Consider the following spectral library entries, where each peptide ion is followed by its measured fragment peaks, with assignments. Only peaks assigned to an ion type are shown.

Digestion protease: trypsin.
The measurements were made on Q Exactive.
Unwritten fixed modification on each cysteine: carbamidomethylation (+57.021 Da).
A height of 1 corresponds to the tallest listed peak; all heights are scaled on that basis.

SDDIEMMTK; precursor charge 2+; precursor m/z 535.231
175.071: 0.61 [a_2]
185.055: 0.10 [b_2-18]
201.123: 0.59 [DI-28 internal]
203.066: 0.92 [b_2]
229.118: 0.24 [DI internal]
230.150: 0.21 [y_2-18]
233.095: 0.28 [MT internal]
248.160: 0.72 [y_2]
261.090: 0.23 [EM internal]
263.088: 0.10 [MM internal]
300.082: 0.13 [b_3-18]
318.093: 1.00 [b_3]
358.160: 0.63 [DIE internal]
361.191: 0.08 [y_3-18]
374.121: 0.08 [EMM-18 internal]
374.174: 0.12 [IEM internal]
379.200: 0.67 [y_3]
392.131: 0.08 [EMM internal]
489.201: 0.24 [DIEM internal]
510.241: 0.70 [y_4]
621.275: 0.39 [y_5-18]
639.283: 0.85 [y_5]
752.367: 0.40 [y_6]
849.379: 0.08 [y_7-18]
867.390: 0.54 [y_7]
982.425: 0.09 [y_8]
Confidence: high